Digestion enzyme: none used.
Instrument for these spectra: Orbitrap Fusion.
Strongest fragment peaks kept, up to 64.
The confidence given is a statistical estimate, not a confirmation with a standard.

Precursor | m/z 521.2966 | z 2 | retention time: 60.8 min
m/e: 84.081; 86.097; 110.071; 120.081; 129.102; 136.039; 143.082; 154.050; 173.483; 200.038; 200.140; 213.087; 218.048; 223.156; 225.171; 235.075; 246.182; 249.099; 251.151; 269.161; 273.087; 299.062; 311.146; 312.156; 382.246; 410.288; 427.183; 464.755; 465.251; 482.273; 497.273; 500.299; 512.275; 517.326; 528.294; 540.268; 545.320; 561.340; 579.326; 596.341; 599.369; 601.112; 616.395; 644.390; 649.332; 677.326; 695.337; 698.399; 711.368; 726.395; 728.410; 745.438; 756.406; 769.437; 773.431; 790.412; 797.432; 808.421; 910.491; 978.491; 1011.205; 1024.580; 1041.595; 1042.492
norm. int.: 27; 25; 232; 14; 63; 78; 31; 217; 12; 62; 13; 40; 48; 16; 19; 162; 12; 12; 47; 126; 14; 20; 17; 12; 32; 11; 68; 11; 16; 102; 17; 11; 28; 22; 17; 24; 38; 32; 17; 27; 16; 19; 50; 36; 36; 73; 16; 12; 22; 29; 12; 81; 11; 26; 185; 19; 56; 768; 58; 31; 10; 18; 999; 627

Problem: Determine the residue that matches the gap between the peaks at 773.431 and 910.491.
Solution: Between the peaks lies a gap of 137.060, matching histidine (H), for which the residue mass is 137.059.

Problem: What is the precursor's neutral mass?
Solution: Applying (m/z − 1.00728) × 2 yields 1040.579 Da.

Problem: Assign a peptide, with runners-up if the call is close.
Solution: RLFGAVEHL
Probability: 0.98

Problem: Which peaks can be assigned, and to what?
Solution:
110.071 → immonium H
773.431 → b7
269.161 → y2
745.438 → a7
910.491 → b8
616.395 → a6
251.151 → y2-H2O
545.320 → b5
644.390 → b6
86.097 → immonium L/I
517.326 → a5
497.273 → y4
528.294 → b5-NH3
120.081 → immonium F
756.406 → b7-NH3
Likely interfering peptide: SM[Oxidation]PDVDLHL, 2+, precursor 521.75. Ions: b2 235.075, y3 382.246, y5 596.341, y6 711.368, y7 808.421